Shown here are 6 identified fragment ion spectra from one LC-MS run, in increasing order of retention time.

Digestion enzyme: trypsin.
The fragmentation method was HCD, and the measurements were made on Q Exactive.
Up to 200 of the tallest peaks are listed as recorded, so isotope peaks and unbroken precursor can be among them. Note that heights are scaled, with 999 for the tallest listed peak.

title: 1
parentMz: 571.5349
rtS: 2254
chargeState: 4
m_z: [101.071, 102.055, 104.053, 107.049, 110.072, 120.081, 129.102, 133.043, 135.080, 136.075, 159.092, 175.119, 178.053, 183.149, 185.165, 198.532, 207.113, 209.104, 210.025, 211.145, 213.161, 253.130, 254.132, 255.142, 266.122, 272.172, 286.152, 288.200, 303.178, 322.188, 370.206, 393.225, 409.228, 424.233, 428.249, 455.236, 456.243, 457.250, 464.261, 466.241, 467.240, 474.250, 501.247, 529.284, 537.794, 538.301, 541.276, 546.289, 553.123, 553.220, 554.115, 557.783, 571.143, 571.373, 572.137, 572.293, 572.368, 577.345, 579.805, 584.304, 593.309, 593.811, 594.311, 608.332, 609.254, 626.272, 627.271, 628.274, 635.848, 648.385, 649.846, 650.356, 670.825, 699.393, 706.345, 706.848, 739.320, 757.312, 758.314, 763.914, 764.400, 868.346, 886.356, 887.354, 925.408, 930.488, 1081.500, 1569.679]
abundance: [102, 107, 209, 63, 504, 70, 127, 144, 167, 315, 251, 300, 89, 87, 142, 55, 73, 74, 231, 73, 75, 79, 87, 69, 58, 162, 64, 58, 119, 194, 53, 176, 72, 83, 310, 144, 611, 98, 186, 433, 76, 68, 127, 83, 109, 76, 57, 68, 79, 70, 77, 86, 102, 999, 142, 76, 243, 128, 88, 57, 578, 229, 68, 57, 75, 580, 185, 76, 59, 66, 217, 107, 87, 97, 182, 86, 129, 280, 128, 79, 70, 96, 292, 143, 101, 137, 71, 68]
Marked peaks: 175.119 (y1); 303.178 (y2); 466.241 (y3); 626.272 (y4); 757.312 (y5); 886.356 (y6); 322.188 (b3); 393.225 (b4); 464.261 (b5); 577.345 (b6); 648.385 (b7); 529.284 (b11++); 593.309 (b12++); 649.846 (b13++); 699.393 (b14++); 763.914 (b15++); 286.152 (y2-NH3); 609.254 (y4-NH3); 868.346 (y6-H2O); 584.304 (b12-H2O++); 185.165 (int IV-CO); 209.104 (int AH); 213.161 (int IV); 101.071 (immonium Q); 102.055 (immonium E); 104.053 (immonium M); 110.072 (immonium H); 133.043 (immonium C(cam)); 136.075 (immonium Y); 467.240 (y3 iso1); 593.811 (b12++ iso1); 594.311 (b12++ iso2); 627.271 (y4 iso1); 628.274 (y4 iso2); 758.314 (y5 iso1); 887.354 (y6 iso1)
Proposed peptide: LAHAALATGNHQIVEMC(+57.02)YQR, 0.99
Matched intensity: 50%
Bonds covered: 14 of 19
Measured neutral mass: 2282.110 Da

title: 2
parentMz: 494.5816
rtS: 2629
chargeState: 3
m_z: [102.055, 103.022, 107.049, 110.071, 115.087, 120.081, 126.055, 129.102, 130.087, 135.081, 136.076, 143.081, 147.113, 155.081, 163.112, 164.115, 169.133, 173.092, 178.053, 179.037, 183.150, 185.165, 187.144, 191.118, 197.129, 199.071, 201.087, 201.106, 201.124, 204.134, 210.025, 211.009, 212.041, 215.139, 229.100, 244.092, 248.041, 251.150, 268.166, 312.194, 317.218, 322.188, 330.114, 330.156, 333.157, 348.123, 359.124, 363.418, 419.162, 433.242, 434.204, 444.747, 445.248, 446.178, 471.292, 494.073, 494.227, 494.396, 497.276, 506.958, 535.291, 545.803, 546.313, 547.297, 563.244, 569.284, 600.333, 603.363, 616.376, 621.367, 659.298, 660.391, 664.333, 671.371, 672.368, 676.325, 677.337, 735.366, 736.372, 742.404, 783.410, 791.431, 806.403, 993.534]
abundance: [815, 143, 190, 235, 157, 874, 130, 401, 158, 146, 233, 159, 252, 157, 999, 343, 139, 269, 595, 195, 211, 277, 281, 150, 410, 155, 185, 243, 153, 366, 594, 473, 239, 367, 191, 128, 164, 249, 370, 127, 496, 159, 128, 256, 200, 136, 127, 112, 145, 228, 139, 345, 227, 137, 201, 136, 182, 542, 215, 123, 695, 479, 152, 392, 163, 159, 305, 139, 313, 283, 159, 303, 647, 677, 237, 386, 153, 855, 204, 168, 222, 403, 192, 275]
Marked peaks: 147.113 (y1); 204.134 (y2); 317.218 (y3); 535.291 (y5); 664.333 (y6); 735.366 (y7); 806.403 (y8); 215.139 (b2); 433.242 (b4); 547.297 (b5); 676.325 (b6); 129.102 (y1-H2O); 130.087 (y1-NH3); 471.292 (y5-CH4SO); 600.333 (y6-CH4SO); 671.371 (y7-CH4SO); 742.404 (y8-CH4SO); 197.129 (b2-H2O); 268.166 (b3-H2O); 659.298 (b6-NH3); 187.144 (a2); 330.114 (int EAM(+15.99)-H2O); 333.157 (int AFN); 348.123 (int EAM(+15.99)); 419.162 (int AEAM(+15.99)); 434.204 (int TAFN); 102.055 (immonium E); 120.081 (immonium F); 736.372 (y7 iso1)
Proposed peptide: ITAFNEAAEAM(+15.99)LGK, 0.99
Matched intensity: 44%
Bonds covered: 10 of 13
Measured neutral mass: 1480.723 Da

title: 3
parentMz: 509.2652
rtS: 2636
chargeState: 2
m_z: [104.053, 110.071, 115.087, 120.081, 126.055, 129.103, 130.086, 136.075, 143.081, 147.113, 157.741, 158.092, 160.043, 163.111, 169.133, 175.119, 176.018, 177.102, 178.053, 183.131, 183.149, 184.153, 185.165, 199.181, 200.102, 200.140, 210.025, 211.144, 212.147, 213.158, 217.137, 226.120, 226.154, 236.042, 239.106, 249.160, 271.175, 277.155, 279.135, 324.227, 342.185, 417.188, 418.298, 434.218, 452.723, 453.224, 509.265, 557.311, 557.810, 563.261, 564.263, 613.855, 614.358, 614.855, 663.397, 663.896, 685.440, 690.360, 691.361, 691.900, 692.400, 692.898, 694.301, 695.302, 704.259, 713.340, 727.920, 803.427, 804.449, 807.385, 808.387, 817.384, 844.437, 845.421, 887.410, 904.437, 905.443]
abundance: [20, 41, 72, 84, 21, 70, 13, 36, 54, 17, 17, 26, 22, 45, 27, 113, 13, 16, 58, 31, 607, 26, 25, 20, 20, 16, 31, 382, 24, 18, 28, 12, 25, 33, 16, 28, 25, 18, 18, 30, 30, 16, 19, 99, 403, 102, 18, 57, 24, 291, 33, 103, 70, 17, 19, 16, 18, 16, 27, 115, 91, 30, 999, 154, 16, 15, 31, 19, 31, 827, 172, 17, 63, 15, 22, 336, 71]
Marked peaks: 175.119 (y1); 434.218 (y3); 563.261 (y4); 694.301 (y5); 807.385 (y6); 904.437 (y7); 452.723 (y7++); 211.144 (b2); 324.227 (b3); 158.092 (y1-NH3); 417.188 (y3-NH3); 887.410 (y7-NH3); 183.149 (a2); 509.265 (precursor++); 342.185 (int PLM); 104.053 (immonium M); 184.153 (a2 iso1); 212.147 (b2 iso1); 453.224 (y7++ iso1); 564.263 (y4 iso1); 695.302 (y5 iso1); 808.387 (y6 iso1); 905.443 (y7 iso1)
Proposed peptide: LPLMEC(+57.02)VR, 0.99
Matched intensity: 73%
Bonds covered: 6 of 7
Measured neutral mass: 1016.516 Da

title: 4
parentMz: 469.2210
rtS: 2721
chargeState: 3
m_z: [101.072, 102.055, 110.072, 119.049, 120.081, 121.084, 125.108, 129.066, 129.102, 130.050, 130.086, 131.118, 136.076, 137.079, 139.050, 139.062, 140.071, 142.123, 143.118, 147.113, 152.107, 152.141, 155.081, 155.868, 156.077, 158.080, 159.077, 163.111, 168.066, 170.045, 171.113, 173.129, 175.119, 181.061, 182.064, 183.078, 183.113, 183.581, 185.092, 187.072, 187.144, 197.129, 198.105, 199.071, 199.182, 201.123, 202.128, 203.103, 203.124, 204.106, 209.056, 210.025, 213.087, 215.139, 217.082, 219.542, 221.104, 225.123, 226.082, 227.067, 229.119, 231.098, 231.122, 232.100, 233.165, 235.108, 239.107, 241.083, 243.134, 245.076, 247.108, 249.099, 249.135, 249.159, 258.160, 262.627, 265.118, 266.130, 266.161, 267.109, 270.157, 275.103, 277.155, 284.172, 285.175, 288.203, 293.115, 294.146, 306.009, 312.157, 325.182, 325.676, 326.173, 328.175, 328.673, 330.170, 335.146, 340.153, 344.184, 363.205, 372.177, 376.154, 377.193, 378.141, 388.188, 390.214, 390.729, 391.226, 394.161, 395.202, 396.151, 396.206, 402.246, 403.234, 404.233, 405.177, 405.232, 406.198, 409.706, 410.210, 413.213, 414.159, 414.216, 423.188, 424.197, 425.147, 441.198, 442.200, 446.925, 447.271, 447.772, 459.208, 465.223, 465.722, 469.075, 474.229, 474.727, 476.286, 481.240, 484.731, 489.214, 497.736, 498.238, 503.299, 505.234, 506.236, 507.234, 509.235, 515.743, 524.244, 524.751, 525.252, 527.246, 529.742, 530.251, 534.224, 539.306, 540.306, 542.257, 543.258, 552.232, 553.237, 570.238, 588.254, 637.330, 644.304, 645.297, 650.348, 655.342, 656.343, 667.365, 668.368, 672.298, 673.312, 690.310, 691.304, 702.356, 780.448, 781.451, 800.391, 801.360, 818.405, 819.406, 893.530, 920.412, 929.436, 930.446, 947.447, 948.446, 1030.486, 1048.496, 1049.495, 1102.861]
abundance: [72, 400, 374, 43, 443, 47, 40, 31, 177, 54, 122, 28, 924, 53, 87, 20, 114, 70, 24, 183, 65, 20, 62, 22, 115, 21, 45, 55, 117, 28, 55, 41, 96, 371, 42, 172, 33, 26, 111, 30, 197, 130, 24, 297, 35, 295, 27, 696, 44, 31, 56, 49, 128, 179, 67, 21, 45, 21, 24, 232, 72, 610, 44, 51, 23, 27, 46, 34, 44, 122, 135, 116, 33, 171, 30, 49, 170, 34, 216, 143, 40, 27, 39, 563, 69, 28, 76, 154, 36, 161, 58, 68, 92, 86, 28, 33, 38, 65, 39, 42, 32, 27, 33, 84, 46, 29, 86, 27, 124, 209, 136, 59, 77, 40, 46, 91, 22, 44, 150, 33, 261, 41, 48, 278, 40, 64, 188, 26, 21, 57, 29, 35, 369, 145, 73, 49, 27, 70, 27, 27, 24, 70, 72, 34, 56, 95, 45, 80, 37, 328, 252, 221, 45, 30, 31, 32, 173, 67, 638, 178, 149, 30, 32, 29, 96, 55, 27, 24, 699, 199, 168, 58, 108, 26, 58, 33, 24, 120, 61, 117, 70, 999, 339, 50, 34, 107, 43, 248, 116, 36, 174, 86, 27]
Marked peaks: 147.113 (y1); 284.172 (y2); 413.213 (y3); 542.257 (y4); 655.342 (y5); 328.175 (y5++); 818.405 (y6); 409.706 (y6++); 947.447 (y7); 474.229 (y7++); 1048.496 (y8); 245.076 (b2); 459.208 (b4); 588.254 (b5); 129.102 (y1-H2O); 130.086 (y1-NH3); 266.161 (y2-H2O); 395.202 (y3-H2O); 198.105 (y3-H2O++); 524.244 (y4-H2O); 262.627 (y4-H2O++); 637.330 (y5-H2O); 800.391 (y6-H2O); 929.436 (y7-H2O); 465.223 (y7-H2O++); 1030.486 (y8-H2O); 515.743 (y8-H2O++); 227.067 (b2-H2O); 340.153 (b3-H2O); 441.198 (b4-H2O); 570.238 (b5-H2O); 102.055 (a1); 217.082 (a2); 330.170 (a3); 187.144 (int LT-CO); 197.129 (int LT-H2O); 201.123 (int DL-CO); 203.103 (int TE-CO); 213.087 (int TE-H2O); 215.139 (int LT); 225.123 (int LE-H2O); 229.119 (int DL); 231.098 (int TE); 243.134 (int LE); 249.099 (int EH-H2O); 249.159 (int YL-CO); 265.118 (int EY-CO); 267.109 (int EH); 275.103 (int EY-H2O); 277.155 (int YL); 293.115 (int EY); 326.173 (int LTE-H2O); 344.184 (int LTE); 372.177 (int LEE); 376.154 (int TEY-H2O); 378.141 (int EEH-H2O); 388.188 (int EYL-H2O); 394.161 (int TEY); 396.151 (int EEH); 406.198 (int EYL); 509.235 (int LEEH); 110.072 (immonium H); 136.076 (immonium Y); 137.079 (immonium Y iso1); 202.128 (int DL-CO iso1); 204.106 (int TE-CO iso1); 232.100 (int TE iso1); 285.175 (y2 iso1); 396.206 (y3-H2O iso1); 410.210 (y6++ iso1); 414.216 (y3 iso1); 442.200 (b4-H2O iso1); 465.722 (y7-H2O++ iso1); 474.727 (y7++ iso1); 525.252 (y4-H2O iso1); 543.258 (y4 iso1); 656.343 (y5 iso1); 819.406 (y6 iso1); 930.446 (y7-H2O iso1); 948.446 (y7 iso1); 1049.495 (y8 iso1)
Proposed peptide: EDLTEYLEEHK, 0.99
Matched intensity: 65%
Bonds covered: 9 of 10
Measured neutral mass: 1404.641 Da

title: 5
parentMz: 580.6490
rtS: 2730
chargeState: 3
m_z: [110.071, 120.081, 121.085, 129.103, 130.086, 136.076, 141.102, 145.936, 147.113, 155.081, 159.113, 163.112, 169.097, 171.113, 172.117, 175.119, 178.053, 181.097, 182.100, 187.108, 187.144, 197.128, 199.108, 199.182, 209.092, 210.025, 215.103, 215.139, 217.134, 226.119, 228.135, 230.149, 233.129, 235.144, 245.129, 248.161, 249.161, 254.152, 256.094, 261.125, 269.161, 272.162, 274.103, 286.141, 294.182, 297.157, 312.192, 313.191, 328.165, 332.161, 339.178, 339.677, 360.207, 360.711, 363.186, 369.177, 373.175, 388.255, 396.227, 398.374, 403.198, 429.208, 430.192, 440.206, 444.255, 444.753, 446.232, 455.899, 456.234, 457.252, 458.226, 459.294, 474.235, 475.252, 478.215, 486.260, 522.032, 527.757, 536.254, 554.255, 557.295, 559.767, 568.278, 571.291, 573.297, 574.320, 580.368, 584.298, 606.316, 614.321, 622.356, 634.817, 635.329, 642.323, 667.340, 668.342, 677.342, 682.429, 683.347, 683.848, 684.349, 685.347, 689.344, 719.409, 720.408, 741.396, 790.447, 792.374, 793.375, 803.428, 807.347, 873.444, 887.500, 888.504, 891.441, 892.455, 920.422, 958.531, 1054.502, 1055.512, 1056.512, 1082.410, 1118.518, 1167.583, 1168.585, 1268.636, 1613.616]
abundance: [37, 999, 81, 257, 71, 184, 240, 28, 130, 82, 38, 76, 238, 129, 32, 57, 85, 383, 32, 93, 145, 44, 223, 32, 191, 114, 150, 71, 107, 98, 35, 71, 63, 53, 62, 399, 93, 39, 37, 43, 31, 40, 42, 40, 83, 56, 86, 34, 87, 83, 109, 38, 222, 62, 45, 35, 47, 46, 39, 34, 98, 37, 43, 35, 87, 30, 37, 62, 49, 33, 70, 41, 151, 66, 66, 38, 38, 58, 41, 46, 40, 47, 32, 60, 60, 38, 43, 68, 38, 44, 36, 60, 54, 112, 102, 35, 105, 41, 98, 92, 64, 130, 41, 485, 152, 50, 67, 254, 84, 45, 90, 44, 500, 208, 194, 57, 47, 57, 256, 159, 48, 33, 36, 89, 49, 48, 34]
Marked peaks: 147.113 (y1); 159.113 (y3++); 388.255 (y4); 459.294 (y5); 230.149 (y5++); 622.356 (y6); 719.409 (y7); 360.207 (y7++); 790.447 (y8); 887.500 (y9); 444.255 (y9++); 958.531 (y10); 215.103 (b2); 286.141 (b3); 373.175 (b4); 486.260 (b5); 557.295 (b6); 685.347 (b8); 129.103 (y1-H2O); 130.086 (y1-NH3); 667.340 (b8-H2O); 187.108 (a2); 226.119 (int AGP); 254.152 (int ASL-H2O); 256.094 (int DAS-H2O); 272.162 (int ASL); 274.103 (int DAS); 297.157 (int AAGP); 332.161 (int APY); 403.198 (int APYA); 474.235 (int PYAAA); 571.291 (int PAPYAA); 136.076 (immonium Y); 360.711 (y7++ iso1); 444.753 (y9++ iso1); 668.342 (b8-H2O iso1); 720.408 (y7 iso1); 888.504 (y9 iso1)
Proposed peptide: VDASLAAGPAPAPYAAAVK, 0.99
Matched intensity: 34%
Bonds covered: 15 of 18
Measured neutral mass: 1738.925 Da

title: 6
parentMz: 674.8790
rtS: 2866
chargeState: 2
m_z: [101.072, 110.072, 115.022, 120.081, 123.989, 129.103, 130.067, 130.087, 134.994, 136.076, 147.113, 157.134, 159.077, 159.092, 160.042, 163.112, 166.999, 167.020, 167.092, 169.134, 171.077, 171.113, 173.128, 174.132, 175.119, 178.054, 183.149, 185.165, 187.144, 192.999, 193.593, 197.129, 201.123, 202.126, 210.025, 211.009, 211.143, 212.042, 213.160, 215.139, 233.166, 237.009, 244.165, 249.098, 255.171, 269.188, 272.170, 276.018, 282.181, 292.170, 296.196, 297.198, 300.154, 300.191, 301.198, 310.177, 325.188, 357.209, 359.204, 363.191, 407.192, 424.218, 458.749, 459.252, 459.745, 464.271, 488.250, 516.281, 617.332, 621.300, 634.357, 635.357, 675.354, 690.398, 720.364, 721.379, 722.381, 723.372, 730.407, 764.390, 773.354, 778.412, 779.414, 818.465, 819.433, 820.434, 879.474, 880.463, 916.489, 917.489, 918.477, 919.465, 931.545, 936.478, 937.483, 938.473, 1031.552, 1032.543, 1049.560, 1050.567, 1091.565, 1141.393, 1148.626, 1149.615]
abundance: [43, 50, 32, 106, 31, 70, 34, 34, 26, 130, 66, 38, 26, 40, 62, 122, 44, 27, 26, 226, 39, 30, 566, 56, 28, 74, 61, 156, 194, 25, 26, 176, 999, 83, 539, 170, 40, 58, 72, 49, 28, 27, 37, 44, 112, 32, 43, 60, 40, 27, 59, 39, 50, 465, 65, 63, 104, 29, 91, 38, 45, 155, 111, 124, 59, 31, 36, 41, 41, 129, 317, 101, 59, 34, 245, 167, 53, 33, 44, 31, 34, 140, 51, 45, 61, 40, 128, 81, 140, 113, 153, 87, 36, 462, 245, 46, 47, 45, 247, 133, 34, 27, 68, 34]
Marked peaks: 147.113 (y1); 310.177 (y2); 424.218 (y3); 634.357 (y5); 721.379 (y6); 778.412 (y7); 936.478 (y9); 1049.560 (y10); 1148.626 (y11); 201.123 (b2); 300.191 (b3); 129.103 (y1-H2O); 130.087 (y1-NH3); 407.192 (y3-NH3); 617.332 (y5-NH3); 918.477 (y9-H2O); 1031.552 (y10-H2O); 1032.543 (y10-NH3); 516.281 (y10-H2O++); 282.181 (b3-H2O); 173.128 (a2); 159.077 (int GT); 171.113 (int LG); 183.149 (int PL-CO); 185.165 (int LV-CO); 211.143 (int PL); 213.160 (int LV); 325.188 (int PLN); 488.250 (int PLNY); 136.076 (immonium Y); 174.132 (a2 iso1); 202.126 (b2 iso1); 301.198 (b3 iso1); 635.357 (y5 iso1); 722.381 (y6 iso1); 779.414 (y7 iso1); 937.483 (y9 iso1); 1050.567 (y10 iso1)
Proposed peptide: SLVLGTGSPLNYK, 0.99
Matched intensity: 54%
Bonds covered: 9 of 12
Measured neutral mass: 1347.743 Da